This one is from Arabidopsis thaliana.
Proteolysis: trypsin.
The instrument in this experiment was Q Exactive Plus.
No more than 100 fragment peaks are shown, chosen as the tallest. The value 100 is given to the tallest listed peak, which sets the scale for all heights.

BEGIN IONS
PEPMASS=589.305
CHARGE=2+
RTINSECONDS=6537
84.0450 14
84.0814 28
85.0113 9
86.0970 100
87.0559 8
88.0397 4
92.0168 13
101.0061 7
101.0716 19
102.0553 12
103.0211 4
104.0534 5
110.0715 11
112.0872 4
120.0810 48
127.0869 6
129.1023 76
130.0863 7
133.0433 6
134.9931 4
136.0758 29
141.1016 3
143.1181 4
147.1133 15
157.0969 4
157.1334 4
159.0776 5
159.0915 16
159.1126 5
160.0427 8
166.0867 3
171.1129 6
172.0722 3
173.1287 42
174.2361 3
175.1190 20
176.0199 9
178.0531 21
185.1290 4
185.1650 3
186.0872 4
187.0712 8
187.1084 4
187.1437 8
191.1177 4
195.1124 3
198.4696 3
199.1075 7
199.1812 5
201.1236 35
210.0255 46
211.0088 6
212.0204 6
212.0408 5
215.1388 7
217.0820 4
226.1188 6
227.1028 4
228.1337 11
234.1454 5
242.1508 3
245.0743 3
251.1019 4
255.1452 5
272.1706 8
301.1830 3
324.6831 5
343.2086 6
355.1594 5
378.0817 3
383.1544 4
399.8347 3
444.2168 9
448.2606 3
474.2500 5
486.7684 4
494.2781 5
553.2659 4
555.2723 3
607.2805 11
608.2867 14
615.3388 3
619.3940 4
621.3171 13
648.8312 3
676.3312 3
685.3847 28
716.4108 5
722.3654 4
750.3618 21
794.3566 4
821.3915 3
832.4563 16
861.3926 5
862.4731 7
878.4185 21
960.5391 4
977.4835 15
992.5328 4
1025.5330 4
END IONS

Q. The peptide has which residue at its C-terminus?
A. R, arginine.

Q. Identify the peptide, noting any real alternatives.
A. SIVQEFMAPR, probability 0.99

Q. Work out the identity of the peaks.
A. Imm-L/I = 86.0970; Imm-F = 120.0810; a2 = 173.1287; b2 = 201.1236; y6 = 750.3618; y7 = 878.4185; y1 = 175.1190; Imm-Q = 101.0716; y8 = 977.4835; Imm-E-H2O = 84.0450; y5 = 621.3171; Imm-E = 102.0553; y2 = 272.1706; y3 = 343.2086; y4 = 474.2500; y2-NH3 = 255.1452; Imm-M = 104.0534; y7-NH3 = 861.3926; Imm-R-NH3 = 112.0872